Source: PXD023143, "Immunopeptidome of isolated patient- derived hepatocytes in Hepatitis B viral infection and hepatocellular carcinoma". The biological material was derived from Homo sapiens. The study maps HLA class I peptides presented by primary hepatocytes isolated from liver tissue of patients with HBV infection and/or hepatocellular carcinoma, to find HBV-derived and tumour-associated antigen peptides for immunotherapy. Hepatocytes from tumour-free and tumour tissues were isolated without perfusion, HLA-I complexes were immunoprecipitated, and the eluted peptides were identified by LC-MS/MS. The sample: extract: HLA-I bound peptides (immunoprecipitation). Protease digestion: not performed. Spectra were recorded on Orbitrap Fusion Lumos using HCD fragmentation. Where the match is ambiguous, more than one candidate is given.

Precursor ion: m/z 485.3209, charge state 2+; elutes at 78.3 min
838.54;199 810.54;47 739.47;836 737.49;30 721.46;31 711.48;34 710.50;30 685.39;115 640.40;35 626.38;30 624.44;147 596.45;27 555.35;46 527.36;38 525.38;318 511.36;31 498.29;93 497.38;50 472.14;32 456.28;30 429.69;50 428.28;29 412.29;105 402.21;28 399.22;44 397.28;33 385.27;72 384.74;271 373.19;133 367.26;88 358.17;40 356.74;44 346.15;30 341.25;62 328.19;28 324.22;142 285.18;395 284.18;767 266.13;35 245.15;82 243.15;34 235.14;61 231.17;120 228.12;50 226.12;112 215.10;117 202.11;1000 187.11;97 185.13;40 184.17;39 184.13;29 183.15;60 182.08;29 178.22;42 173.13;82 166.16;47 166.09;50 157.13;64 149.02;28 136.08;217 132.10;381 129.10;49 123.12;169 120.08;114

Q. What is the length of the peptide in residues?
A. The peptide is 9 residues long.

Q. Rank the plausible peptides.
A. KLVAIVDVI (confidence 99%)

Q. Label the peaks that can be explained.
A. 132.10 [y1], 231.17 [y2], 328.19 [y3-H2O], 341.25 [b3], 397.28 [LVAI internal], 399.22 [AIVD internal], 412.29 [b4], 497.38 [a5], 525.38 [b5], 624.44 [b6], 711.48 [a7], 721.46 [b7-H2O], 739.47 [b7], 810.54 [a8], 838.54 [b8]

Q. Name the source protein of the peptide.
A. Large ribosomal subunit protein eL14 (RPL14, P50914), residues 23 to 31.

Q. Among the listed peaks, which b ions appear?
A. b3, b4, b5, b6, b7 and b8.